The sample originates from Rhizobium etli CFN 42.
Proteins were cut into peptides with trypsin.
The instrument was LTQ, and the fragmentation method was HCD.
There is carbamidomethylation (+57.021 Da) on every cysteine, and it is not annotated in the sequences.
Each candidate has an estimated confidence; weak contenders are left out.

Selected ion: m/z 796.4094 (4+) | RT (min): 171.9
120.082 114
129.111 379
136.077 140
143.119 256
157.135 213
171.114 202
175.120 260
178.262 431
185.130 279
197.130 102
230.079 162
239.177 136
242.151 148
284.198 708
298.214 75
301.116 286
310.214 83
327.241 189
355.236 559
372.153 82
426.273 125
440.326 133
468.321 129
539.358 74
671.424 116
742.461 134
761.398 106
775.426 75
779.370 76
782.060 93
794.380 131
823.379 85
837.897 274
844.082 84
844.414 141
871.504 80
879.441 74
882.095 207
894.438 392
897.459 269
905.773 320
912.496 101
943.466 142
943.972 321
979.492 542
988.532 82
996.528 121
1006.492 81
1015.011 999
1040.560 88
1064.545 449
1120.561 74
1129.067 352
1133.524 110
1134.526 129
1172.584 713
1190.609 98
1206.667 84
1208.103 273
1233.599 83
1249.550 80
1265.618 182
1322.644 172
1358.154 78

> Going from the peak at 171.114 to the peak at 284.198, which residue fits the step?
For a gap of 113.084, the match is leucine or isoleucine (L/I), with residue mass 113.084.

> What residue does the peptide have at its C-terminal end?
R = arginine.

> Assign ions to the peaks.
{"a2": 143.119, "LA-CO internal": 157.135, "b2": 171.114, "y1": 175.120, "LA internal": 185.130, "ND internal": 230.079, "VAA internal": 242.151, "b3": 284.198, "LLA internal": 298.214, "AND internal": 301.116, "a4": 327.241, "b4": 355.236, "ANDA internal": 372.153, "a5": 440.326, "b5": 468.321, "b6": 539.358, "y22+++": 782.060, "y14++": 794.380, "y15++": 837.897, "y24+++": 844.082, "y24+++ isotope": 844.414, "y8-H2O": 879.441, "y25+++": 882.095, "y16++": 894.438, "y8": 897.459, "y26+++": 905.773, "y27+++": 943.466, "y17++": 943.972, "y18++": 979.492, "y9": 996.528, "y19-NH3++": 1006.492, "y19++": 1015.011, "y20++": 1064.545, "y21-NH3++": 1120.561, "y21++": 1129.067, "y22++": 1172.584, "y11": 1190.609, "y23++": 1208.103, "y24++": 1265.618, "y25++": 1322.644, "y26++": 1358.154}

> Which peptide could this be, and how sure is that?
GLLALANDASEVAAVLSHEMGHVTANHGIER
Match confidence: 99%

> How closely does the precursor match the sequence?
Calculated m/z 796.4057 implies an error of +4.6 ppm.

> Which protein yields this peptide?
Metalloprotease protein (RHE_CH04027, Q2K315), residues 146 to 176.

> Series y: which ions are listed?
y1, y8, y9, y11, y14, y15, y16, y17, y18, y19, y20, y21, y22, y23, y24, y25, y26 and y27.